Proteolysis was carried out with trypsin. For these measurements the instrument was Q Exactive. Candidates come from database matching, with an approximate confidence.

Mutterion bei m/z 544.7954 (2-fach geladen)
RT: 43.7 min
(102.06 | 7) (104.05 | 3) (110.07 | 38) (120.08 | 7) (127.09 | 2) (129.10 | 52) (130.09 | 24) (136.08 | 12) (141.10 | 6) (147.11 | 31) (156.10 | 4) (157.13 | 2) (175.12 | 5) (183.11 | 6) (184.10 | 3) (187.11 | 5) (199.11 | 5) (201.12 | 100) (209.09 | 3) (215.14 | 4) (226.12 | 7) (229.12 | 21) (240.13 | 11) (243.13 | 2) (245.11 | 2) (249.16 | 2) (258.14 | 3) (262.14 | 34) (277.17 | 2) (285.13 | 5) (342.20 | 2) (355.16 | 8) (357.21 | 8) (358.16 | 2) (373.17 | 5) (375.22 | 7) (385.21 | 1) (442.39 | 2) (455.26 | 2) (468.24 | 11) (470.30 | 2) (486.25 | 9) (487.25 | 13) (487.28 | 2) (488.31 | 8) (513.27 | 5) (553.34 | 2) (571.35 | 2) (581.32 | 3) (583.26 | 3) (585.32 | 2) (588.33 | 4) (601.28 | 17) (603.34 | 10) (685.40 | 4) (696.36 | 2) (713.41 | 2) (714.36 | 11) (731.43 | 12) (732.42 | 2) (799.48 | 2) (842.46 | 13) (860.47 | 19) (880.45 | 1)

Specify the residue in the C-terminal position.
Lysine [K].

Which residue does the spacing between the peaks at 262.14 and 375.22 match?
That is a gap of 113.08, so it matches leucine or isoleucine (L/I) (residue mass 113.08).

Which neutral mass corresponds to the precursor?
Taking the proton mass 1.00728 off the m/z and then multiplying by 2 gives 1087.576 Da.

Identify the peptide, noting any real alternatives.
DLEKDLIDK
Posterior probability: 99%

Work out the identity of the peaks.
102.06,imm E
129.10,y1-H2O
130.09,y1-NH3
147.11,y1
201.12,a2
215.14,int(LE-CO)
229.12,b2
240.13,int(EK-H2O)
243.13,int(LE)
245.11,y2-NH3
258.14,int(EK)
262.14,y2
342.20,int(DLI)
355.16,int(EKD-H2O)
357.21,y3-H2O
358.16,b3
373.17,int(EKD)
375.22,y3
468.24,b4-H2O
470.30,y4-H2O
486.25,b4
487.28,y8++
488.31,y4
583.26,b5-H2O
585.32,y5-H2O
601.28,b5
603.34,y5
696.36,b6-H2O
714.36,b6
731.43,y6
842.46,y7-H2O
860.47,y7

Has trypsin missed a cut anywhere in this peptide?
1 in total, after K4.

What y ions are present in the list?
y1, y2, y3, y4, y5, y6, y7 and y8.